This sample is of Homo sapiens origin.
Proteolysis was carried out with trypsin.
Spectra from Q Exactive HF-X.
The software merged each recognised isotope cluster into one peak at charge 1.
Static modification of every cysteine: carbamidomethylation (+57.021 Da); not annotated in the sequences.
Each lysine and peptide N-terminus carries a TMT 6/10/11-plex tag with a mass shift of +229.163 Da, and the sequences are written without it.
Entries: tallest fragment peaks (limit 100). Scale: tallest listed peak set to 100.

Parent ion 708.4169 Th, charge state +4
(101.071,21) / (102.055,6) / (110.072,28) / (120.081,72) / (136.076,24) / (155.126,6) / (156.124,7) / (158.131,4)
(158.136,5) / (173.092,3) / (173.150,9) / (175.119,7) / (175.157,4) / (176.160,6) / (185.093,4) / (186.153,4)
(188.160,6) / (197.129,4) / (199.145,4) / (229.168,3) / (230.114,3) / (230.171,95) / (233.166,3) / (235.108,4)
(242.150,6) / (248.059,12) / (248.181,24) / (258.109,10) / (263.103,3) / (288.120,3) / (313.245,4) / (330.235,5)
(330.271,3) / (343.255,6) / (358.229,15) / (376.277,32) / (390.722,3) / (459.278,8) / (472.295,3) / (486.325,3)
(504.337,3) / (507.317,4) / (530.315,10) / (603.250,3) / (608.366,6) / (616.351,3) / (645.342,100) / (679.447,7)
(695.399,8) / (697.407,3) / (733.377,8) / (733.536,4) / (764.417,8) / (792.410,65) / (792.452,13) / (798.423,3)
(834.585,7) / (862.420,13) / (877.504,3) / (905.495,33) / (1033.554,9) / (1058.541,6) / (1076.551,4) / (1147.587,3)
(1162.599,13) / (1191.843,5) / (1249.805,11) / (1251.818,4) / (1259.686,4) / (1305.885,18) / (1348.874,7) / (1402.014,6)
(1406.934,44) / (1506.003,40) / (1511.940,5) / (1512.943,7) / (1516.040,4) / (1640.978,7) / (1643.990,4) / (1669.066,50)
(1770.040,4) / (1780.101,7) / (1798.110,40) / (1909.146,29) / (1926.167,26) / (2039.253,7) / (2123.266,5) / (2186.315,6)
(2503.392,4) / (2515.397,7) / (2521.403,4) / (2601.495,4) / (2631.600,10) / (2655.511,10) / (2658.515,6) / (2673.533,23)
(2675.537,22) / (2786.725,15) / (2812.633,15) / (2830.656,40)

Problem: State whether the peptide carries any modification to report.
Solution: No modification to report.

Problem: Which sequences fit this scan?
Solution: QTADFLQEYVTNKTKK
Reliability: near certain

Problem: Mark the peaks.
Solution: 101.071 is Imm-Q, 102.055 is Imm-E, 120.081 is Imm-F, 136.076 is Imm-Y, 173.092 is int TA, 230.114 is int QE-CO, 230.171 is intact tag, 235.108 is int DF-CO, 242.150 is int LQ, 258.109 is int QE, 263.103 is int DF, 288.120 is int TAD, 330.235 is a1, 358.229 is b1, 376.277 is y1, 459.278 is b2, 530.315 is b3, 645.342 is b4, 733.536 is y2, 764.417 is a5, 792.410 is b5, 834.585 is y3, 877.504 is a6, 905.495 is b6, 1033.554 is b7, 1162.599 is b8, 1191.843 is y4, 1305.885 is y5, 1406.934 is y6, 1506.003 is y7, 1669.066 is y8, 1780.101 is y9-H2O, 1798.110 is y9, 1909.146 is y10-NH3, 1926.167 is y10, 2039.253 is y11, 2186.315 is y12, 2830.656 is parent